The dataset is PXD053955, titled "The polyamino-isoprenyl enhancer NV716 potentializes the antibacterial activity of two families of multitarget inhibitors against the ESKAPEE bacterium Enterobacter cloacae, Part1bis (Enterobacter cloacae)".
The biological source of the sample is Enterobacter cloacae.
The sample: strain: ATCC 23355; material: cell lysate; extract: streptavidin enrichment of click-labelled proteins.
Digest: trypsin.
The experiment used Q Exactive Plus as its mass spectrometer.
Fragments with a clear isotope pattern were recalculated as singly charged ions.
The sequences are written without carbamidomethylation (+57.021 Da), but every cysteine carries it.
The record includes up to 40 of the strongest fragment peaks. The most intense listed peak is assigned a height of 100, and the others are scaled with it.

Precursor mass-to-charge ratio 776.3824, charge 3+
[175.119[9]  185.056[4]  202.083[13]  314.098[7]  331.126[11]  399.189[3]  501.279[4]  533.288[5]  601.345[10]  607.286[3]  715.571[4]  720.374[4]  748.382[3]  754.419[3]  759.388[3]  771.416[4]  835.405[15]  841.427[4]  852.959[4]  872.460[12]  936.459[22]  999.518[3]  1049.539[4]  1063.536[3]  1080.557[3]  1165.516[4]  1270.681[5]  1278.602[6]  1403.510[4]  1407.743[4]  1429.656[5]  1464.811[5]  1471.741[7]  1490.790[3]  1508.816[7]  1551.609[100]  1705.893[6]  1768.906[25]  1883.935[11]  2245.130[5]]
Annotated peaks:
175.119  y1
185.056  b2-NH3
202.083  b2
314.098  b3-NH3
331.126  b3
601.345  y5
607.286  internal PVTHGD
748.382  y6
771.416  y7-CH4SO
835.405  y7
872.460  y8-CH4SO
936.459  y8
1049.539  y9
1063.536  y19²⁺
1165.516  b11
1270.681  y12-CH4SO
1278.602  b12
1407.743  y13-CH4SO
1471.741  y13
1768.906  y16
1883.935  y17
Candidate peptides:
  SNELDPVTHGDLITSM[+15.9949]GQLQR: secure, 99%
Monoisotopic mass: 2326.1223 Da | Explained intensity: 51% | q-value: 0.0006 | Neutral mass: 2326.125 Da